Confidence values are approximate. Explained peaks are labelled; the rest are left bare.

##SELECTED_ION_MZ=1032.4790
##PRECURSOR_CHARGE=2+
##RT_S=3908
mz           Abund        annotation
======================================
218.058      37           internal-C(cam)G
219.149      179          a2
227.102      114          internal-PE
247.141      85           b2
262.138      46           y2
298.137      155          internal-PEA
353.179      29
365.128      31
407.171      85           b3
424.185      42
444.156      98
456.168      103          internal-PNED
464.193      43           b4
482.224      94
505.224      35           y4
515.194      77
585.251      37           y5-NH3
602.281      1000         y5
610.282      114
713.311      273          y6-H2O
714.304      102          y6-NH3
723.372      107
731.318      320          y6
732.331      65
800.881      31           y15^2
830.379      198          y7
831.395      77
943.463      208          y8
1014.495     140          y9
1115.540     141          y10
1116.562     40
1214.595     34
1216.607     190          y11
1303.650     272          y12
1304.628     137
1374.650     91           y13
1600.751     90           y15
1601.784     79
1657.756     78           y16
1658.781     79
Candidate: FVC(cam)GPEASTTALVEPNEDK (prob. 0.99)
Modified residues: carbamidomethylation on C3
Chemical formula: C88H138N22O33S
Cleavages seen: 14 of 18
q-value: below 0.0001
Taxon: Saccharomyces cerevisiae

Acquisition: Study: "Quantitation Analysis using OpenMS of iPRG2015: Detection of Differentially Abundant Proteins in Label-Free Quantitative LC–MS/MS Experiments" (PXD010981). Sample origin: Saccharomyces cerevisiae. Enzymatic digestion was performed using trypsin. How were the spectra acquired? On Q Exactive, using HCD.